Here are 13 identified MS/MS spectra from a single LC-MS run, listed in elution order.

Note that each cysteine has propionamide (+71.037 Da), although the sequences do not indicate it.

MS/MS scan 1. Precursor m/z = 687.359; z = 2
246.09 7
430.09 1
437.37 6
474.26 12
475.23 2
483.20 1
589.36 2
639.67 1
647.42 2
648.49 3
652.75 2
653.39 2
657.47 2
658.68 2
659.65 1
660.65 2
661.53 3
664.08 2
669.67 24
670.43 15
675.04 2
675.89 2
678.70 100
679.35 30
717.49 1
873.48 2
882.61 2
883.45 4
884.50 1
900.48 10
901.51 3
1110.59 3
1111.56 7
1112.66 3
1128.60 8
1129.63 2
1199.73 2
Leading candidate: QLGSDRKDVEAR
Match confidence: near certain, 99%
Competing matches: nothing close
Elemental formula: C55H96N20O21
Matched intensity: 64%
Annotated peaks:
246.09 7 y2
430.09 1 ?
437.37 6 y7^2
474.26 12 y4
475.23 2 y4+i
483.20 1 b5-H2O
589.36 2 y5
639.67 1 ?
647.42 2 ?
648.49 3 ?
652.75 2 ?
653.39 2 ?
657.47 2 b6
658.68 2 ?
659.65 1 ?
660.65 2 ?
661.53 3 ?
664.08 2 ?
669.67 24 ?
670.43 15 ?
675.04 2 ?
675.89 2 ?
678.70 100 prec-H2O^2
679.35 30 ?
717.49 1 ?
873.48 2 y7
882.61 2 ?
883.45 4 b8-NH3
884.50 1 b8-NH3+i
900.48 10 b8
901.51 3 b8+i
1110.59 3 b10-H2O
1111.56 7 b10-NH3
1112.66 3 b10-NH3+i
1128.60 8 b10
1129.63 2 b10+i
1199.73 2 ?

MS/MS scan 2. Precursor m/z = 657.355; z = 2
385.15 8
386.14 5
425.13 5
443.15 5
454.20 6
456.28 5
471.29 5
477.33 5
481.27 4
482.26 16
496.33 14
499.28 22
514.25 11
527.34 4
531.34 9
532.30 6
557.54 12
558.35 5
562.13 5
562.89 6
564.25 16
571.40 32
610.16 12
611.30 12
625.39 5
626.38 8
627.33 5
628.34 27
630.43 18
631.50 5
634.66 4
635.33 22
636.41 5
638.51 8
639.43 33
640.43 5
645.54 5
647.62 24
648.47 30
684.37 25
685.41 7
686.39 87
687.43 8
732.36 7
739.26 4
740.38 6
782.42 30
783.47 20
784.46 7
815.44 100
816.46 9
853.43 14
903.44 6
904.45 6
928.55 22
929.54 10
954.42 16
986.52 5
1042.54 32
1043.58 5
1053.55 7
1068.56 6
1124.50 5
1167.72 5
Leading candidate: TAVNIEPETIAR
Match confidence: near certain, 99%
Competing matches: nothing close
Elemental formula: C56H96N16O20
Matched intensity: 48%
Annotated peaks:
385.15 8 ?
386.14 5 ?
425.13 5 ?
443.15 5 ?
454.20 6 ?
456.28 5 ?
471.29 5 a5
477.33 5 ?
481.27 4 b5-H2O
482.26 16 b5-NH3
496.33 14 ?
499.28 22 b5
514.25 11 ?
527.34 4 ?
531.34 9 ?
532.30 6 ?
557.54 12 ?
558.35 5 ?
562.13 5 ?
562.89 6 ?
564.25 16 ?
571.40 32 y10^2
610.16 12 ?
611.30 12 b6-NH3
625.39 5 ?
626.38 8 ?
627.33 5 ?
628.34 27 b6
630.43 18 ?
631.50 5 ?
634.66 4 ?
635.33 22 ?
636.41 5 ?
638.51 8 ?
639.43 33 ?
640.43 5 ?
645.54 5 ?
647.62 24 ?
648.47 30 prec-H2O^2
684.37 25 ?
685.41 7 ?
686.39 87 y6
687.43 8 y6+i
732.36 7 ?
739.26 4 ?
740.38 6 ?
782.42 30 ?
783.47 20 ?
784.46 7 ?
815.44 100 y7
816.46 9 y7+i
853.43 14 ?
903.44 6 ?
904.45 6 ?
928.55 22 y8
929.54 10 y8+i
954.42 16 ?
986.52 5 ?
1042.54 32 y9
1043.58 5 y9+i
1053.55 7 ?
1068.56 6 b10
1124.50 5 ?
1167.72 5 ?

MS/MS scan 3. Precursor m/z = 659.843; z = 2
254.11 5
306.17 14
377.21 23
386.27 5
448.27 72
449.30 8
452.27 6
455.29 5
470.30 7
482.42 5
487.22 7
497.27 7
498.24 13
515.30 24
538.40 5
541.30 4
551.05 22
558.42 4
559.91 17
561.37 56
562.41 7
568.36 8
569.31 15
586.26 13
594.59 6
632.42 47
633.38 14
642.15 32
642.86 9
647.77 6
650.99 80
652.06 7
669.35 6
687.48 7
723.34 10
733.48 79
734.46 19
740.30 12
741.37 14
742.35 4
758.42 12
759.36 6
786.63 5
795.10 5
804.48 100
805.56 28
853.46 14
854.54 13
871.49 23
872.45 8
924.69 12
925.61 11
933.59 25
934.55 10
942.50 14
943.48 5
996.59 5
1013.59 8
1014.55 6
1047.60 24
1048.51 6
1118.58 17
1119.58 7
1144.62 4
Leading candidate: LSANEATAIAAMR
Match confidence: near certain, 99%
Competing matches: nothing close
Elemental formula: C54H95N17O19S
Matched intensity: 84%
Annotated peaks:
254.11 5 b3-H2O
306.17 14 y2
377.21 23 y3
386.27 5 b4
448.27 72 y4
449.30 8 y4+i
452.27 6 ?
455.29 5 ?
470.30 7 ?
482.42 5 ?
487.22 7 a5
497.27 7 b5-H2O
498.24 13 b5-NH3
515.30 24 b5
538.40 5 ?
541.30 4 ?
551.05 22 ?
558.42 4 a6
559.91 17 y11^2
561.37 56 y5
562.41 7 y5+i
568.36 8 b6-H2O
569.31 15 b6-NH3
586.26 13 b6
594.59 6 ?
632.42 47 y6
633.38 14 y6+i
642.15 32 ?
642.86 9 ?
647.77 6 ?
650.99 80 prec-H2O^2
652.06 7 ?
669.35 6 b7-H2O
687.48 7 b7
723.34 10 ?
733.48 79 y7
734.46 19 y7+i
740.30 12 b8-H2O
741.37 14 b8-NH3
742.35 4 b8-NH3+i
758.42 12 b8
759.36 6 b8+i
786.63 5 ?
795.10 5 ?
804.48 100 y8
805.56 28 y8+i
853.46 14 b9-H2O
854.54 13 ?
871.49 23 b9
872.45 8 b9+i
924.69 12 ?
925.61 11 ?
933.59 25 y9
934.55 10 y9+i
942.50 14 b10
943.48 5 b10+i
996.59 5 b11-NH3
1013.59 8 b11
1014.55 6 b11+i
1047.60 24 y10
1048.51 6 y10+i
1118.58 17 y11
1119.58 7 y11+i
1144.62 4 b12

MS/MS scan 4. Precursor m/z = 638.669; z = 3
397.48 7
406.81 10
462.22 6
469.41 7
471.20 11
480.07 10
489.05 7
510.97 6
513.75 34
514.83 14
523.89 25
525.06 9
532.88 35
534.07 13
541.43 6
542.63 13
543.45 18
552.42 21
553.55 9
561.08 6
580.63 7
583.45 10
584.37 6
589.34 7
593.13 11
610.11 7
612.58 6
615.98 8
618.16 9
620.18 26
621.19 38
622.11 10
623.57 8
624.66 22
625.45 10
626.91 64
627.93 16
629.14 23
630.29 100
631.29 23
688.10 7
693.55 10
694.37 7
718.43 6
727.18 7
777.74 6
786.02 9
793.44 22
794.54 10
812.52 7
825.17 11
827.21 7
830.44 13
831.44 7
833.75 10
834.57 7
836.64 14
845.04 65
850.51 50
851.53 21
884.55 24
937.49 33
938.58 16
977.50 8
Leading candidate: GRVEVTTSFSGYPATLTK
Match confidence: near certain, 99%
Competing matches: nothing close
Elemental formula: C85H136N22O28
Matched intensity: 41%
Annotated peaks:
397.48 7 ?
406.81 10 ?
462.22 6 y4
469.41 7 y9^2
471.20 11 ?
480.07 10 ?
489.05 7 ?
510.97 6 ?
513.75 34 ?
514.83 14 ?
523.89 25 b10-H2O^2
525.06 9 ?
532.88 35 b10^2
534.07 13 ?
541.43 6 b5
542.63 13 ?
543.45 18 ?
552.42 21 b11-H2O^2
553.55 9 ?
561.08 6 ?
580.63 7 ?
583.45 10 ?
584.37 6 ?
589.34 7 ?
593.13 11 ?
610.11 7 ?
612.58 6 ?
615.98 8 ?
618.16 9 ?
620.18 26 ?
621.19 38 ?
622.11 10 ?
623.57 8 ?
624.66 22 ?
625.45 10 ?
626.91 64 ?
627.93 16 ?
629.14 23 ?
630.29 100 y6
631.29 23 y6+i
688.10 7 ?
693.55 10 ?
694.37 7 ?
718.43 6 ?
727.18 7 ?
777.74 6 ?
786.02 9 ?
793.44 22 y7
794.54 10 y7+i
812.52 7 b8-H2O
825.17 11 ?
827.21 7 ?
830.44 13 b8
831.44 7 b8+i
833.75 10 ?
834.57 7 ?
836.64 14 ?
845.04 65 ?
850.51 50 y8
851.53 21 y8+i
884.55 24 b17^2
937.49 33 y9
938.58 16 y9+i
977.50 8 b9

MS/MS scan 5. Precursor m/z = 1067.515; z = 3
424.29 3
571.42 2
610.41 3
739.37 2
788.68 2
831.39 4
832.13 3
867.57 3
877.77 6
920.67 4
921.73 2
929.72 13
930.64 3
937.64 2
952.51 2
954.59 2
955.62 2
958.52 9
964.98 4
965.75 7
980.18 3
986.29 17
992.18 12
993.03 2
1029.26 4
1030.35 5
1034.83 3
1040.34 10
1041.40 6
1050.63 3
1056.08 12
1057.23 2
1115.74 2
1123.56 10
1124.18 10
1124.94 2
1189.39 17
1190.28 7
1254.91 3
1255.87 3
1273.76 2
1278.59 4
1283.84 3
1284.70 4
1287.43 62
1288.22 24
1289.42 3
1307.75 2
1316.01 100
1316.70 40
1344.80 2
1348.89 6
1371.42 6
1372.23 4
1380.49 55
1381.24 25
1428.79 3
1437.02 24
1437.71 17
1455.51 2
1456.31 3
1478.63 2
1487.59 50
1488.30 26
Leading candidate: VQTLEGPVMTSEAPVSFEKESSGATAATM[Oxidation]TK
Match confidence: near certain, 99%
Competing matches: nothing close
Elemental formula: C135H222N34O51S2
Matched intensity: 57%
Annotated peaks:
424.29 3 b4-H2O
571.42 2 b5
610.41 3 b6-H2O
739.37 2 y7
788.68 2 ?
831.39 4 y16^2
832.13 3 ?
867.57 3 y9
877.77 6 ?
920.67 4 ?
921.73 2 ?
929.72 13 y18^2
930.64 3 ?
937.64 2 ?
952.51 2 ?
954.59 2 y10
955.62 2 b9
958.52 9 y28^3
964.98 4 y19^2
965.75 7 ?
980.18 3 ?
986.29 17 ?
992.18 12 y29^3
993.03 2 ?
1029.26 4 ?
1030.35 5 ?
1034.83 3 ?
1040.34 10 ?
1041.40 6 ?
1050.63 3 ?
1056.08 12 ?
1057.23 2 ?
1115.74 2 ?
1123.56 10 y22^2
1124.18 10 b21^2
1124.94 2 ?
1189.39 17 y23^2
1190.28 7 ?
1254.91 3 ?
1255.87 3 ?
1273.76 2 ?
1278.59 4 ?
1283.84 3 ?
1284.70 4 ?
1287.43 62 y25^2
1288.22 24 ?
1289.42 3 ?
1307.75 2 ?
1316.01 100 y26^2
1316.70 40 ?
1344.80 2 ?
1348.89 6 ?
1371.42 6 ?
1372.23 4 ?
1380.49 55 y27^2
1381.24 25 ?
1428.79 3 ?
1437.02 24 y28^2
1437.71 17 ?
1455.51 2 ?
1456.31 3 ?
1478.63 2 ?
1487.59 50 y29^2
1488.30 26 ?

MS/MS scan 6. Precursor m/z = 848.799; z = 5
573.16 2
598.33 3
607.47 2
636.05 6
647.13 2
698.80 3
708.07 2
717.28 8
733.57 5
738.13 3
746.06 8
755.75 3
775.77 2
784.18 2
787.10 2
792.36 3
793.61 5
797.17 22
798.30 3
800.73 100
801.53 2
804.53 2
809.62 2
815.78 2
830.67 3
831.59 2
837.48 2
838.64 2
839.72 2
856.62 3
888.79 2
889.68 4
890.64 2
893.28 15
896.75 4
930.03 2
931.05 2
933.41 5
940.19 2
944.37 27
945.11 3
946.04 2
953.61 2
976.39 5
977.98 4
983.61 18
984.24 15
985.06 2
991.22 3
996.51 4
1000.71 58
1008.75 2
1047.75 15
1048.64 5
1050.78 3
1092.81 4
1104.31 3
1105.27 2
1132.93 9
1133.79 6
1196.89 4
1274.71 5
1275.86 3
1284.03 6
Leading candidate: ELPQGFPHDASLPDGICQGINDSGETGYGGPCPPPGKPHR
Match confidence: very likely, 90%
Competing matches: nothing close
Elemental formula: C183H275N53O60S2
Matched intensity: 11%
Annotated peaks:
573.16 2 ?
598.33 3 ?
607.47 2 ?
636.05 6 ?
647.13 2 ?
698.80 3 ?
708.07 2 ?
717.28 8 ?
733.57 5 ?
738.13 3 ?
746.06 8 y14^2
755.75 3 ?
775.77 2 ?
784.18 2 ?
787.10 2 ?
792.36 3 ?
793.61 5 ?
797.17 22 ?
798.30 3 ?
800.73 100 ?
801.53 2 ?
804.53 2 ?
809.62 2 ?
815.78 2 ?
830.67 3 ?
831.59 2 ?
837.48 2 ?
838.64 2 ?
839.72 2 ?
856.62 3 ?
888.79 2 ?
889.68 4 ?
890.64 2 ?
893.28 15 ?
896.75 4 ?
930.03 2 ?
931.05 2 ?
933.41 5 ?
940.19 2 ?
944.37 27 ?
945.11 3 ?
946.04 2 ?
953.61 2 ?
976.39 5 ?
977.98 4 ?
983.61 18 y28^3
984.24 15 ?
985.06 2 ?
991.22 3 ?
996.51 4 ?
1000.71 58 ?
1008.75 2 ?
1047.75 15 y20^2
1048.64 5 ?
1050.78 3 ?
1092.81 4 ?
1104.31 3 ?
1105.27 2 ?
1132.93 9 y22^2
1133.79 6 ?
1196.89 4 ?
1274.71 5 ?
1275.86 3 ?
1284.03 6 ?

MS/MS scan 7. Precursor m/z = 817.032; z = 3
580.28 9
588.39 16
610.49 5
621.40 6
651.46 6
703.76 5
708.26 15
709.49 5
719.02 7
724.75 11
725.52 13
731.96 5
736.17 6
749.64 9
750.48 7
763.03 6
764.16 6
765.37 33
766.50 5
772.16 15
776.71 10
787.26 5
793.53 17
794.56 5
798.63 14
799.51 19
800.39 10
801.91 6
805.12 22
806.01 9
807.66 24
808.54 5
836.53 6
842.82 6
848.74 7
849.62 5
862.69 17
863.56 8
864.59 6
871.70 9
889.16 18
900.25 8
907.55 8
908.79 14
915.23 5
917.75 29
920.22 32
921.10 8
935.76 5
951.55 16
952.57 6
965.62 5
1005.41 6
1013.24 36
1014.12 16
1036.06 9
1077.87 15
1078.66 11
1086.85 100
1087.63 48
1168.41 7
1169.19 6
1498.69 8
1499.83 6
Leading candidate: GVASSTLGYAGGDGSFAWGGANSM[Oxidation]GR
Match confidence: very likely, 90%
Competing matches: nothing close
Elemental formula: C103H153N31O37S
Matched intensity: 32%
Annotated peaks:
580.28 9 y5
588.39 16 b14-H2O^2 or a7
610.49 5 ?
621.40 6 ?
651.46 6 y6
703.76 5 ?
708.26 15 y7
709.49 5 ?
719.02 7 ?
724.75 11 ?
725.52 13 ?
731.96 5 ?
736.17 6 ?
749.64 9 ?
750.48 7 ?
763.03 6 ?
764.16 6 ?
765.37 33 y8
766.50 5 y8+i
772.16 15 y16^2
776.71 10 ?
787.26 5 ?
793.53 17 ?
794.56 5 ?
798.63 14 ?
799.51 19 ?
800.39 10 ?
801.91 6 ?
805.12 22 ?
806.01 9 ?
807.66 24 y17^2
808.54 5 ?
836.53 6 b9
842.82 6 b18^2
848.74 7 ?
849.62 5 ?
862.69 17 b19-H2O^2
863.56 8 ?
864.59 6 ?
871.70 9 b19^2
889.16 18 y18^2
900.25 8 ?
907.55 8 b10
908.79 14 ?
915.23 5 ?
917.75 29 y19^2
920.22 32 ?
921.10 8 ?
935.76 5 ?
951.55 16 y9
952.57 6 y9+i
965.62 5 ?
1005.41 6 y10-NH3
1013.24 36 ?
1014.12 16 ?
1036.06 9 b23^2
1077.87 15 ?
1078.66 11 ?
1086.85 100 ?
1087.63 48 ?
1168.41 7 ?
1169.19 6 ?
1498.69 8 b17
1499.83 6 b17+i

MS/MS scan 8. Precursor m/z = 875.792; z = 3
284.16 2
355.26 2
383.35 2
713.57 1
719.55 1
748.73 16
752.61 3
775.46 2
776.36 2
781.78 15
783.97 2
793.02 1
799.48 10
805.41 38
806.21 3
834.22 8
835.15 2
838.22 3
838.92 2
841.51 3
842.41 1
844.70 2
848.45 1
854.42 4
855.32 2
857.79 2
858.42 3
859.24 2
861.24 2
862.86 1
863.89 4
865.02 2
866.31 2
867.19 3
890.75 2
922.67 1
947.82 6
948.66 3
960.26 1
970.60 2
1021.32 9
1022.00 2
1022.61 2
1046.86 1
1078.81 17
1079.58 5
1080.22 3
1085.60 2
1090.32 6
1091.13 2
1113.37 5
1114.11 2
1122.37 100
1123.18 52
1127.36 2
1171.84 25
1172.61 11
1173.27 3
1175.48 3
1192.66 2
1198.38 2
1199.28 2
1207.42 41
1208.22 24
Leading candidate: LVAVSDM[Oxidation]NLYFAAEDGTVTIVRPK
Match confidence: near certain, 99%
Competing matches: nothing close
Elemental formula: C117H189N29O37S
Matched intensity: 60%
Annotated peaks:
284.16 2 ?
355.26 2 a4
383.35 2 b4
713.57 1 ?
719.55 1 ?
748.73 16 y20^3
752.61 3 y14^2
775.46 2 ?
776.36 2 ?
781.78 15 y21^3
783.97 2 ?
793.02 1 ?
799.48 10 y22-H2O^3 or y22-NH3^3
805.41 38 y22^3
806.21 3 ?
834.22 8 y15^2
835.15 2 ?
838.22 3 y23^3
838.92 2 ?
841.51 3 ?
842.41 1 ?
844.70 2 ?
848.45 1 ?
854.42 4 ?
855.32 2 ?
857.79 2 ?
858.42 3 ?
859.24 2 ?
861.24 2 ?
862.86 1 ?
863.89 4 ?
865.02 2 ?
866.31 2 ?
867.19 3 ?
890.75 2 y16^2
922.67 1 ?
947.82 6 ?
948.66 3 ?
960.26 1 ?
970.60 2 y9
1021.32 9 y18^2
1022.00 2 ?
1022.61 2 ?
1046.86 1 ?
1078.81 17 y19^2
1079.58 5 ?
1080.22 3 ?
1085.60 2 ?
1090.32 6 ?
1091.13 2 ?
1113.37 5 ?
1114.11 2 ?
1122.37 100 y20^2 or b10
1123.18 52 ?
1127.36 2 ?
1171.84 25 y21^2
1172.61 11 ?
1173.27 3 ?
1175.48 3 ?
1192.66 2 ?
1198.38 2 ?
1199.28 2 ?
1207.42 41 y22^2
1208.22 24 ?

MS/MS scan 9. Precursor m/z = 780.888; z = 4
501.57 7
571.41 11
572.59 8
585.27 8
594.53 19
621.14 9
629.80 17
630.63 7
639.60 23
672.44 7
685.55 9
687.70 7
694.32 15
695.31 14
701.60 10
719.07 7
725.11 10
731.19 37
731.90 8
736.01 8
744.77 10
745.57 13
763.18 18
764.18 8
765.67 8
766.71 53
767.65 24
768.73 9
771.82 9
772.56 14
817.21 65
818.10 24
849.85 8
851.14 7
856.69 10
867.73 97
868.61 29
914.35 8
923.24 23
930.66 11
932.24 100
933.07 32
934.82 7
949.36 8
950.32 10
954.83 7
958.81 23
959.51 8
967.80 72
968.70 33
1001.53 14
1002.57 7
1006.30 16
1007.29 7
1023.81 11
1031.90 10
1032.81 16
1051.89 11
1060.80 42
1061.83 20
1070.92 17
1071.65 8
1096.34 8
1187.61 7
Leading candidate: LKEAETEEAGEAETTASSVIEAEEEVIKK
Match confidence: near certain, 99%
Competing matches: nothing close
Elemental formula: C131H218N32O55
Matched intensity: 51%
Annotated peaks:
501.57 7 ?
571.41 11 b5
572.59 8 ?
585.27 8 ?
594.53 19 b11^2 or y10^2
621.14 9 ?
629.80 17 b12^2
630.63 7 ?
639.60 23 ?
672.44 7 b6
685.55 9 ?
687.70 7 ?
694.32 15 b13^2
695.31 14 ?
701.60 10 ?
719.07 7 ?
725.11 10 ?
731.19 37 y21^3 or y13^2
731.90 8 ?
736.01 8 b14-H2O^2
744.77 10 b14^2
745.57 13 y6
763.18 18 ?
764.18 8 ?
765.67 8 ?
766.71 53 y14^2
767.65 24 ?
768.73 9 ?
771.82 9 ?
772.56 14 ?
817.21 65 y15^2 or y23^3
818.10 24 ?
849.85 8 ?
851.14 7 ?
856.69 10 ?
867.73 97 y16^2
868.61 29 ?
914.35 8 ?
923.24 23 ?
930.66 11 ?
932.24 100 y17^2
933.07 32 ?
934.82 7 ?
949.36 8 ?
950.32 10 ?
954.83 7 ?
958.81 23 ?
959.51 8 ?
967.80 72 y18^2 or b19^2
968.70 33 ?
1001.53 14 b9
1002.57 7 b9+i
1006.30 16 ?
1007.29 7 ?
1023.81 11 ?
1031.90 10 y19^2
1032.81 16 ?
1051.89 11 ?
1060.80 42 y20^2
1061.83 20 ?
1070.92 17 ?
1071.65 8 ?
1096.34 8 y21^2
1187.61 7 ?

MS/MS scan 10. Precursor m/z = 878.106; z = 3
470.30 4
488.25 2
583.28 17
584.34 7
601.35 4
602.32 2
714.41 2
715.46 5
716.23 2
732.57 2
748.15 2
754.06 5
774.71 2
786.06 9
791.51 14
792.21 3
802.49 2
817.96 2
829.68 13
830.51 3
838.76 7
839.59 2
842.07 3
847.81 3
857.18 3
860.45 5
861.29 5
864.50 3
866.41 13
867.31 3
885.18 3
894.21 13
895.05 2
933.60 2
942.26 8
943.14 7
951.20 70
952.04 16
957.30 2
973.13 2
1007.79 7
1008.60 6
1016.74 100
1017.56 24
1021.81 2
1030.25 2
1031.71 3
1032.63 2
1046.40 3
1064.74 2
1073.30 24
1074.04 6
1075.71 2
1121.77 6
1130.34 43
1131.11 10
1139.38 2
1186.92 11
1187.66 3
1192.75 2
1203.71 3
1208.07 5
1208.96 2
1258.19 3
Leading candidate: EMINLMNENNLTELEIEKEGLR
Match confidence: very likely, 90%
Competing matches: nothing close
Elemental formula: C110H186N30O40S2
Matched intensity: 57%
Annotated peaks:
470.30 4 ?
488.25 2 b4
583.28 17 b5-H2O
584.34 7 ?
601.35 4 b5
602.32 2 ?
714.41 2 ?
715.46 5 ?
716.23 2 ?
732.57 2 ?
748.15 2 ?
754.06 5 ?
774.71 2 ?
786.06 9 ?
791.51 14 y20^3
792.21 3 ?
802.49 2 ?
817.96 2 ?
829.68 13 y14^2
830.51 3 ?
838.76 7 ?
839.59 2 ?
842.07 3 ?
847.81 3 ?
857.18 3 ?
860.45 5 ?
861.29 5 ?
864.50 3 ?
866.41 13 ?
867.31 3 ?
885.18 3 ?
894.21 13 y15^2
895.05 2 ?
933.60 2 ?
942.26 8 ?
943.14 7 ?
951.20 70 y16^2
952.04 16 ?
957.30 2 ?
973.13 2 ?
1007.79 7 ?
1008.60 6 ?
1016.74 100 y17^2
1017.56 24 ?
1021.81 2 ?
1030.25 2 ?
1031.71 3 ?
1032.63 2 ?
1046.40 3 ?
1064.74 2 ?
1073.30 24 y18^2
1074.04 6 ?
1075.71 2 ?
1121.77 6 ?
1130.34 43 y19^2
1131.11 10 ?
1139.38 2 ?
1186.92 11 y20^2
1187.66 3 ?
1192.75 2 ?
1203.71 3 ?
1208.07 5 ?
1208.96 2 ?
1258.19 3 ?

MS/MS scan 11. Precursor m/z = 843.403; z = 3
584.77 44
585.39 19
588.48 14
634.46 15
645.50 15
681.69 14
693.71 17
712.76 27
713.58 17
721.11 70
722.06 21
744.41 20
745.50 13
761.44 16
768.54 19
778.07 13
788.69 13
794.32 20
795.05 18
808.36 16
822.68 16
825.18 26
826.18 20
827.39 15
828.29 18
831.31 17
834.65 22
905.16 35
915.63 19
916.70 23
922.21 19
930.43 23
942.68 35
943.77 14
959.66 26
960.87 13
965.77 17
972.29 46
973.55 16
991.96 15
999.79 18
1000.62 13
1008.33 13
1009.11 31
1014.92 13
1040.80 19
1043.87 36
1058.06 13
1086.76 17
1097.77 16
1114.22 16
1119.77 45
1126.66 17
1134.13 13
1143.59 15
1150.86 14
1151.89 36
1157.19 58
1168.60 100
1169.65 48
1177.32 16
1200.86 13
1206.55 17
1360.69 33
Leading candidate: STQDNVSLEMVGVPENEIFTYR
Match confidence: very likely, 90%
Competing matches: nothing close
Elemental formula: C109H170N28O39S
Matched intensity: 29%
Annotated peaks:
584.77 44 y9^2
585.39 19 ?
588.48 14 ?
634.46 15 y10^2
645.50 15 b6
681.69 14 ?
693.71 17 ?
712.76 27 y12^2
713.58 17 ?
721.11 70 ?
722.06 21 ?
744.41 20 ?
745.50 13 ?
761.44 16 ?
768.54 19 ?
778.07 13 y13^2
788.69 13 ?
794.32 20 ?
795.05 18 ?
808.36 16 ?
822.68 16 ?
825.18 26 ?
826.18 20 ?
827.39 15 ?
828.29 18 y6 or b8-NH3
831.31 17 ?
834.65 22 ?
905.16 35 ?
915.63 19 b17^2
916.70 23 ?
922.21 19 ?
930.43 23 ?
942.68 35 y16^2 or y7
943.77 14 ?
959.66 26 ?
960.87 13 ?
965.77 17 ?
972.29 46 b18^2
973.55 16 ?
991.96 15 y17^2
999.79 18 ?
1000.62 13 ?
1008.33 13 ?
1009.11 31 ?
1014.92 13 ?
1040.80 19 ?
1043.87 36 ?
1058.06 13 ?
1086.76 17 ?
1097.77 16 ?
1114.22 16 ?
1119.77 45 ?
1126.66 17 ?
1134.13 13 ?
1143.59 15 ?
1150.86 14 ?
1151.89 36 ?
1157.19 58 ?
1168.60 100 y9
1169.65 48 y9+i
1177.32 16 ?
1200.86 13 ?
1206.55 17 ?
1360.69 33 b13

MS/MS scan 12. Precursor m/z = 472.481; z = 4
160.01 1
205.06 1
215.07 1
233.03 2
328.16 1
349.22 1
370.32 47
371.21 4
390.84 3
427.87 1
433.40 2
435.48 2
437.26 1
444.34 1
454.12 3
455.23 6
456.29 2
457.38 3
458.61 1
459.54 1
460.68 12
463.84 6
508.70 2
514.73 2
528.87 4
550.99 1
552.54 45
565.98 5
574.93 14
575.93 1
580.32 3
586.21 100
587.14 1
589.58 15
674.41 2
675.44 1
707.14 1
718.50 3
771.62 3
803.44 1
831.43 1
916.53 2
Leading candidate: MTLEDKIMADFKDAMK
Match confidence: near certain, 99%
Competing matches: nothing close
Elemental formula: C81H135N19O26S3
Matched intensity: 71%
Annotated peaks:
160.01 1 ?
205.06 1 ?
215.07 1 ?
233.03 2 b2
328.16 1 ?
349.22 1 ?
370.32 47 y6^2
371.21 4 ?
390.84 3 ?
427.87 1 ?
433.40 2 y11^3
435.48 2 ?
437.26 1 ?
444.34 1 ?
454.12 3 ?
455.23 6 ?
456.29 2 ?
457.38 3 ?
458.61 1 ?
459.54 1 ?
460.68 12 ?
463.84 6 ?
508.70 2 ?
514.73 2 y13^3
528.87 4 y9^2
550.99 1 ?
552.54 45 y14^3
565.98 5 ?
574.93 14 b10^2
575.93 1 ?
580.32 3 ?
586.21 100 y15^3
587.14 1 ?
589.58 15 ?
674.41 2 ?
675.44 1 ?
707.14 1 ?
718.50 3 b6
771.62 3 y13^2
803.44 1 ?
831.43 1 ?
916.53 2 ?

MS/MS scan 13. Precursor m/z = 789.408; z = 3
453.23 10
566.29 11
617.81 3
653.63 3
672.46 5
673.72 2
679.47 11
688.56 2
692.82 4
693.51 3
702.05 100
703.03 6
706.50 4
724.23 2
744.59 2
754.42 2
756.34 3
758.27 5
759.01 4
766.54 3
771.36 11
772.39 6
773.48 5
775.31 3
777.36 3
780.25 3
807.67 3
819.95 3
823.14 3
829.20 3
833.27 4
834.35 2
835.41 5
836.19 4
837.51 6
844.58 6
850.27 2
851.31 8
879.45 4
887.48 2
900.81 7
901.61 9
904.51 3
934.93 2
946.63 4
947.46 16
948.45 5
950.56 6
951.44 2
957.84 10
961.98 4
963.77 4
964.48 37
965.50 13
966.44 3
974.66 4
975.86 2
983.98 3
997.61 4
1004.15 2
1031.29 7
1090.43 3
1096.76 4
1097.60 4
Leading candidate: IEMEYNALPPSIESLLIFMR
Match confidence: very likely, 90%
Competing matches: nothing close
Elemental formula: C108H172N24O31S2
Matched intensity: 52%
Annotated peaks:
453.23 10 y3
566.29 11 y4
617.81 3 ?
653.63 3 ?
672.46 5 ?
673.72 2 ?
679.47 11 y5
688.56 2 ?
692.82 4 ?
693.51 3 ?
702.05 100 y12^2
703.03 6 ?
706.50 4 ?
724.23 2 ?
744.59 2 ?
754.42 2 ?
756.34 3 ?
758.27 5 ?
759.01 4 ?
766.54 3 ?
771.36 11 ?
772.39 6 ?
773.48 5 ?
775.31 3 ?
777.36 3 ?
780.25 3 b6
807.67 3 ?
819.95 3 ?
823.14 3 ?
829.20 3 ?
833.27 4 ?
834.35 2 ?
835.41 5 ?
836.19 4 ?
837.51 6 ?
844.58 6 ?
850.27 2 ?
851.31 8 b7
879.45 4 y7
887.48 2 ?
900.81 7 ?
901.61 9 ?
904.51 3 ?
934.93 2 ?
946.63 4 ?
947.46 16 b8-NH3
948.45 5 ?
950.56 6 ?
951.44 2 ?
957.84 10 b17^2
961.98 4 ?
963.77 4 ?
964.48 37 b8
965.50 13 b8+i
966.44 3 ?
974.66 4 ?
975.86 2 ?
983.98 3 ?
997.61 4 ?
1004.15 2 ?
1031.29 7 ?
1090.43 3 ?
1096.76 4 ?
1097.60 4 ?

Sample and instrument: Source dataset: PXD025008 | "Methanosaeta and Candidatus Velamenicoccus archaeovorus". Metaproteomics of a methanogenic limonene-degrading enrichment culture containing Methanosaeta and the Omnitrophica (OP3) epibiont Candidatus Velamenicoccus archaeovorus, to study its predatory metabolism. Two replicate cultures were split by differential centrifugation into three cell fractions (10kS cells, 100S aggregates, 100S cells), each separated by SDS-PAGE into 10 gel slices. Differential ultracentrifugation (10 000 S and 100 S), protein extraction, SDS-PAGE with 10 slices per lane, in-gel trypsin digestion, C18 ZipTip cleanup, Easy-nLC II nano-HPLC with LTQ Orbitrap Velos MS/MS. Conditions of this sample: run type: fraction series; organism: Methanosaeta and Candidatus Velamenicoccus archaeovorus (enrichment culture); material: cells; medium: methanogenic medium with limonene as carbon source; fraction: gel slice 10. The digesting enzyme was trypsin. Peptides were fragmented with CID and the spectra were recorded on LTQ Orbitrap Velos. Fragment tolerance: 0.5 m/z.